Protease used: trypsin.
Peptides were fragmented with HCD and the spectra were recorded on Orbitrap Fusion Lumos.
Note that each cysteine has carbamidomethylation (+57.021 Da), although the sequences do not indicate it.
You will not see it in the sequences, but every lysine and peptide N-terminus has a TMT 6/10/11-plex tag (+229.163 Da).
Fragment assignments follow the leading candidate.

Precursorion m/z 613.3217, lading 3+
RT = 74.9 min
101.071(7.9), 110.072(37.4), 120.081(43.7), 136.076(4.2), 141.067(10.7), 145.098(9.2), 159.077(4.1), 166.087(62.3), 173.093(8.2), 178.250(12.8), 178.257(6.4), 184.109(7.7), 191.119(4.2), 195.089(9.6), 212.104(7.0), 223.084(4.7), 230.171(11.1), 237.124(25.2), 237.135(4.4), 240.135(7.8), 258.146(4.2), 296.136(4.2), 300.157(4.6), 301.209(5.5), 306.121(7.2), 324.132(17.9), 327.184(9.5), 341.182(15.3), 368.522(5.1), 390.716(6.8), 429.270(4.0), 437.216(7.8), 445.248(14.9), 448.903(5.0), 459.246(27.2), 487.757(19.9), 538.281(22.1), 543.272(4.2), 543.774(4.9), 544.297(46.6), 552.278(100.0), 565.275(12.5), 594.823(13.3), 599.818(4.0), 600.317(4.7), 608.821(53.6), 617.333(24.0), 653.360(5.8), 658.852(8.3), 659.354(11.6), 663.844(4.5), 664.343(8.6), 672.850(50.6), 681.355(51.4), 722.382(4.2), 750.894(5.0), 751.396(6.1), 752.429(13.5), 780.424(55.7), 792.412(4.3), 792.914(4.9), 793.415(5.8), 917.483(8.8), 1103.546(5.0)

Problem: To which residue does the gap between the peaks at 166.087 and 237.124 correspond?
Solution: Gap of 71.037 observed, consistent with residue mass 71.037 for alanine (A).

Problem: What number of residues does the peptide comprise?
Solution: Number of residues: 15.

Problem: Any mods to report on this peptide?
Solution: Modifications to report: none.

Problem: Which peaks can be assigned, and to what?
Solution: 166.087 is y1 +F; 237.124 is y2 +A; 301.209 is b1 +A; 429.270 is b2 +Q; 544.297 is b3 +D; 681.355 is b4 +H; 341.182 is b4^2; 780.424 is b5 +V; 390.716 is b5^2; 917.483 is b6 +H; 459.246 is b6^2; 487.757 is b7^2 +G; 1103.546 is b8 +E; 552.278 is b8^2; 608.821 is b9^2 +L; 672.850 is b10^2 +Q; 722.382 is b11^2 +V; 750.894 is b12^2 +G; 543.272 is b8-18^2; 599.818 is b9-18^2; 663.844 is b10-18^2; 664.343 is b10-17^2; 792.412 is b13-18^2; 792.914 is b13-17^2; 653.360 is a4; 752.429 is a5; 141.067 is int GT-18; 145.098 is int TA-28; 159.077 is int GT; 173.093 is int TA; 195.089 is int HG; 237.135 is int HV; 240.135 is int VGT-18; 258.146 is int VGT; 300.157 is int GEL; 306.121 is int HGE-18; 324.132 is int HGE; 437.216 is int HGEL; 101.071 is immonium Q; 110.072 is immonium H; 120.081 is immonium F; 230.171 is cleaved tag; 543.774 is b8-18^2 13C; 600.317 is b9-18^2 13C; 751.396 is b12^2 13C; 793.415 is b13-17^2 13C

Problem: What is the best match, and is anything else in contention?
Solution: AQDHVHGELQVGTAF
Reliability: 0.99
Runners-up: none close

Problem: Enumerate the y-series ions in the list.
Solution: y1 and y2.

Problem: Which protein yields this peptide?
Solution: Cobalt-precorrin-5B C(1)-methyltransferase (cbiD, Q24Q31), residues 339 to 353.

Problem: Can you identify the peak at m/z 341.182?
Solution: The identity of the m/z 341.182 peak is b4^2: the first 4 residues (AQDH), charge 2+.

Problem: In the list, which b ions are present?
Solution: b1, b2, b3, b4, b5, b6, b7, b8, b9, b10, b11 and b12.